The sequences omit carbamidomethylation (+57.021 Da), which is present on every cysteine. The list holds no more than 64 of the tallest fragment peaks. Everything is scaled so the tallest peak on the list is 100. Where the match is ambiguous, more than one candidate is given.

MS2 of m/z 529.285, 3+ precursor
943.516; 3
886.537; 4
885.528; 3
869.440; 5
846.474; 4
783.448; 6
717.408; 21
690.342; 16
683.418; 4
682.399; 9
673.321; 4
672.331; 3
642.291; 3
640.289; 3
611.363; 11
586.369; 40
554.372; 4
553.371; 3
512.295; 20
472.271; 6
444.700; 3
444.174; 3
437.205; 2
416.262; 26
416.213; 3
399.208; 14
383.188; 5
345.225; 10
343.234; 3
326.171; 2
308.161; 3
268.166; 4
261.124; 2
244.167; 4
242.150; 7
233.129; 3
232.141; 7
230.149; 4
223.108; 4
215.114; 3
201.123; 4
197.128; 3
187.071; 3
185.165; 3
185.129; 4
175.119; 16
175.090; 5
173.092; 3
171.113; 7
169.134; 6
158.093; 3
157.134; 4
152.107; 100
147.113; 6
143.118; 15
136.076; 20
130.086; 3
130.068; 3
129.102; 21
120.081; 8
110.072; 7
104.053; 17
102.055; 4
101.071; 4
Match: TKADQEK(cr)MGLALGR
Estimated probability: 99%
Runners-up: n/a
Calculated mass: 1584.8294 Da
Bond coverage: 9 of 13
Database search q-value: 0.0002
Protein's organism: Escherichia coli
Measured neutral mass: 1584.833 Da
Order taken from the database: T1-K2, A3-D4, Q5-E6, G9-L10
Assigned peaks:
immonium Q 101.07
immonium E 102.06
immonium M 104.05
y1-NH3 158.09
y1 175.12
y2-NH3 215.11
b2 230.15
y2 232.14
internal-GLA 242.15
y3 345.23
b4 416.21
y4 416.26
internal-ADQE 444.17
y6 586.37
b6 673.32
y7 717.41
b7 869.44

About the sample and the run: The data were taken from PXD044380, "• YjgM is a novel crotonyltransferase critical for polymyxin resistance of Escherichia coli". The sample was sourced from Escherichia coli. The study asks whether lysine crotonylation occurs in Escherichia coli and how the crotonyltransferase YjgM affects polymyxin resistance through crotonylation of PmrA. Crotonylated peptides were enriched from whole-cell protein digests and analysed by LC-MS/MS. Only one wild-type run is deposited here. The sample: material: whole-cell protein; genotype: wild type; extract: crotonyl-lysine peptide enrichment. Digest: trypsin. How were the spectra acquired? On Q Exactive, using HCD.